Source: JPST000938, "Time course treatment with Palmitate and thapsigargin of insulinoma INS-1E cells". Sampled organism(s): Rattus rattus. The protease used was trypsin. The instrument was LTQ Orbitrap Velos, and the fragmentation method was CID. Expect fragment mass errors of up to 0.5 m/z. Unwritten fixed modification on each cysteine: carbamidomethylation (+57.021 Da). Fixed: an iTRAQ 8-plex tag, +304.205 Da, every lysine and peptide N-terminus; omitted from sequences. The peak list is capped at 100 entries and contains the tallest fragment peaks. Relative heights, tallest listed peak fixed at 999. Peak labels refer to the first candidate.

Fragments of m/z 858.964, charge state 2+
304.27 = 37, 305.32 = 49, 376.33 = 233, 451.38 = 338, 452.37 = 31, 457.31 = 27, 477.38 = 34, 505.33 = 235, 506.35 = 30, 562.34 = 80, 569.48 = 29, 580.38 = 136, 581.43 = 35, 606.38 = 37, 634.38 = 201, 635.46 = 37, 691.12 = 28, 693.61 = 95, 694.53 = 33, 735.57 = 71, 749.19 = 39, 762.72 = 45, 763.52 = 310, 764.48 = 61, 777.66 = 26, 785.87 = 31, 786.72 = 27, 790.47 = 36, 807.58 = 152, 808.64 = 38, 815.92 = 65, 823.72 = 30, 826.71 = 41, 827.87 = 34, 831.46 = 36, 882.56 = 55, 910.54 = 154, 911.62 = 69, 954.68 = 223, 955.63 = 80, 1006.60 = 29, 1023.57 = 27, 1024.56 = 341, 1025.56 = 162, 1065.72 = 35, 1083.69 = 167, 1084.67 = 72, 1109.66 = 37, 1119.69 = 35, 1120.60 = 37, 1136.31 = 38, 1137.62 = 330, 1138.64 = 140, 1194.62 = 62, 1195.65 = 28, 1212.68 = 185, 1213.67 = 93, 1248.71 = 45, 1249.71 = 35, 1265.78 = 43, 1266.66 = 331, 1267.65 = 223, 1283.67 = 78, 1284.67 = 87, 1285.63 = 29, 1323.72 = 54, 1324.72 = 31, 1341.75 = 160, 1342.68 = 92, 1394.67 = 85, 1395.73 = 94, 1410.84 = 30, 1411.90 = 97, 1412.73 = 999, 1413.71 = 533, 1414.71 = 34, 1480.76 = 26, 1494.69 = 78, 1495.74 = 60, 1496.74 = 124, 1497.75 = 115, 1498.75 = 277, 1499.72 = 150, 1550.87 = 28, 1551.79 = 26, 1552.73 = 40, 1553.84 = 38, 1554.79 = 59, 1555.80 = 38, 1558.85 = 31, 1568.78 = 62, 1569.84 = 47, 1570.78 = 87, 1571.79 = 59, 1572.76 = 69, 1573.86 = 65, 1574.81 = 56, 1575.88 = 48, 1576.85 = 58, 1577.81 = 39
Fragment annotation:
451.38 → y1+ +K
580.38 → y2+ +E
693.61 → y3+ +I
807.58 → y4+ +N
954.68 → y5+ +F
1083.69 → y6+ +E
1212.68 → y7+ +E
1341.75 → y8+ +E
376.33 → b1+ +A
505.33 → b2+ +E
634.38 → b3+ +E
763.52 → b4+ +E
910.54 → b5+ +F
1024.56 → b6+ +N
1137.62 → b7+ +I
1266.66 → b8+ +E
562.34 → y2-H2O+
790.47 → y4-NH3+
1065.72 → y6-H2O+
1194.62 → y7-H2O+
1323.72 → y8-H2O+
1006.60 → b6-H2O+
1119.69 → b7-H2O+
1120.60 → b7-NH3+
1248.71 → b8-H2O+
477.38 → a2+
606.38 → a3+
882.56 → a5+
1109.66 → a7+
452.37 → y1+ 13C
506.35 → b2+ 13C
581.43 → y2+ 13C
635.46 → b3+ 13C
694.53 → y3+ 13C
764.48 → b4+ 13C
808.64 → y4+ 13C
911.62 → b5+ 13C
955.63 → y5+ 13C
1025.56 → b6+ 13C
1084.67 → y6+ 13C
1138.64 → b7+ 13C
1213.67 → y7+ 13C
1267.65 → b8+ 13C
1342.68 → y8+ 13C
Best candidate: AEEEFNIEK - 99%
PTMs: only the fixed ones | Share of listed intensity explained: 54% | Measured neutral mass: 1715.913 Da